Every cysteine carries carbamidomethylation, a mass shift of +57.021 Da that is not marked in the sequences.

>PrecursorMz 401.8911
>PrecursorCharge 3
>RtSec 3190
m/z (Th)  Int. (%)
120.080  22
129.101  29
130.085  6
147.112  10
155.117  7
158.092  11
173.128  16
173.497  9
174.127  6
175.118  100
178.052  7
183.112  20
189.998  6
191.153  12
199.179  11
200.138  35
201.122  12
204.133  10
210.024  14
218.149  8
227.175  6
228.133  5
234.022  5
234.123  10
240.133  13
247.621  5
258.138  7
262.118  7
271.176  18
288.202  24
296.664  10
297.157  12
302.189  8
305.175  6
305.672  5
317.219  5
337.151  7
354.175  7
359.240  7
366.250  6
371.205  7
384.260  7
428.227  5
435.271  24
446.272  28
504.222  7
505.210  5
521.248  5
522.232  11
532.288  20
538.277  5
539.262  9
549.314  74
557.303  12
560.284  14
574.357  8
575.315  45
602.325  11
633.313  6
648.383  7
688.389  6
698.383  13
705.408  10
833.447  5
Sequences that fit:
1. QKNQGVNFLR (very high, 99%)
Modifications: none | Chemical formula: C52H86N18O15 | Error: -0.4 ppm | Explained intensity: 44% | Neutral mass: 1202.651 Da | Order not fixed by the main ion series: Q1-N3
Fragment matches:
y1 175.118
y4 549.314
y3 435.271
y2 288.202
b2-18^2 120.080
y4-17 532.288
y2-17 271.176
b2-17 240.133
y1-17 158.092
int. NF-28 234.123
y6 705.408
b5-17 539.262
b3-17 354.175
y5 648.383
int. NF 262.118
b3 371.205
y6-17 688.389
int. KNQG 428.227
y7 833.447
b5-18 538.277

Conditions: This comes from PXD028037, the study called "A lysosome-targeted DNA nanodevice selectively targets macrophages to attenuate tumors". Sample source (organism): Mus musculus. The protein sample was treated with trypsin for digestion. Acquisition details: instrument Orbitrap Fusion Lumos, fragmentation HCD.